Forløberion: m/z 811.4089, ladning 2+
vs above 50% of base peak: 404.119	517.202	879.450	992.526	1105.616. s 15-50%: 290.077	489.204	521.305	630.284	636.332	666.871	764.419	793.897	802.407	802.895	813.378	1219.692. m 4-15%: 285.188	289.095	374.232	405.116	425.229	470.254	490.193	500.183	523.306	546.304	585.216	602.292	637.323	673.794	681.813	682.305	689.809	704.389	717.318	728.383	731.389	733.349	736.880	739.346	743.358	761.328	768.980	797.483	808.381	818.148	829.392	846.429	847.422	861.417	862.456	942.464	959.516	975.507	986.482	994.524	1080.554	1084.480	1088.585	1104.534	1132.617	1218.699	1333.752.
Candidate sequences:
#1 C(cam)ENLLLDKDFNIK 0.99
Mass error: -9.2 ppm | Explained intensity: 71% | Cleavages seen: 11 of 12 | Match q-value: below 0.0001 | Stretches of unproven order: I12-K13
Identified fragments: 517.202: b4, 992.526: y8, 404.119: b3, 1105.616: y9, 879.450: y7, 764.419: y6, 630.284: b5, 802.895: precursor-NH3^2, 521.305: y4, 802.407: precursor-H2O^2, 666.871: y11^2, 489.204: a4, 290.077: b2, 636.332: y5, 1219.692: y10 iso1, 374.232: y3, 1218.699: y10, 1084.480: b9-NH3, 743.358: b6, 602.292: a5, 986.482: b8, 681.813: b11^2, 500.183: b4-NH3, 731.389: y12^2, 1088.585: y9-NH3, 470.254: internal ENLL, 975.507: y8-NH3

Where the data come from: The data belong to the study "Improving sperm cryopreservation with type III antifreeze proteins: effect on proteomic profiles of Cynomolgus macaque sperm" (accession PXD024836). Sample conditions: organism: Macaca fascicularis; material: sperm. Protease used: trypsin. These spectra were measured on timsTOF Pro.